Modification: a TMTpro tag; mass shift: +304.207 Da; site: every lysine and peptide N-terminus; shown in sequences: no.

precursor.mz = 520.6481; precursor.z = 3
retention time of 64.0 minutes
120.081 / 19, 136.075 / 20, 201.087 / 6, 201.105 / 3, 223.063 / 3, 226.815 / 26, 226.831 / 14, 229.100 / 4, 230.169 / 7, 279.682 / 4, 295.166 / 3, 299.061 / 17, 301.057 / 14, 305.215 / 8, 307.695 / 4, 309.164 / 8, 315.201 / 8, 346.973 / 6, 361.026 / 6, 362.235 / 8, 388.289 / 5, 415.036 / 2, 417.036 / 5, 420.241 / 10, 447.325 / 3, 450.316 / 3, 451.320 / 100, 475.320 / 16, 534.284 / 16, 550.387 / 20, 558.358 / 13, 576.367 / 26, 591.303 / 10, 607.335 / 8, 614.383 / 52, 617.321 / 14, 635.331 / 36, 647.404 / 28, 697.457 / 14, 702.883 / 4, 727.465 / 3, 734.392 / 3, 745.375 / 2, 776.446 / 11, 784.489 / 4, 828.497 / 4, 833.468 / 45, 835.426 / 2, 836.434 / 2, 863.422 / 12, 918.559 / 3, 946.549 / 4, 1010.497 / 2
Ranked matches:
  GLTAEGLYK (0.99)
Chemical formula: C59[13C]14H120N12[15N]4O20; Intensity explained: 53%; Bonds covered: 8 of 8
Peak labels: y1 +K = 451.320, y2 +Y = 614.383, y2 2+ = 307.695, y3 +L = 727.465, y4 +G = 784.489, b1 +G = 362.235, b2 +L = 475.320, b3 +T = 576.367, b4 +A = 647.404, b5 +E = 776.446, b6 +G = 833.468, b7 +L = 946.549, b3-H2O = 558.358, a2 = 447.325, a7 = 918.559, internal-AE = 201.087, imm. Y = 136.075, whole tag = 305.215
Apparently also in the isolation window: DNTPMFVK, 3+, precursor 520.63. Ions: b2 = 534.284, y2 = 550.387, b3 = 635.331, y3 = 697.457, y4 = 828.497, b5 = 863.422, b6 = 1010.497

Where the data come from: Proteolysis was carried out with trypsin. The mass spectrometer used for acquisition was Orbitrap Fusion Lumos.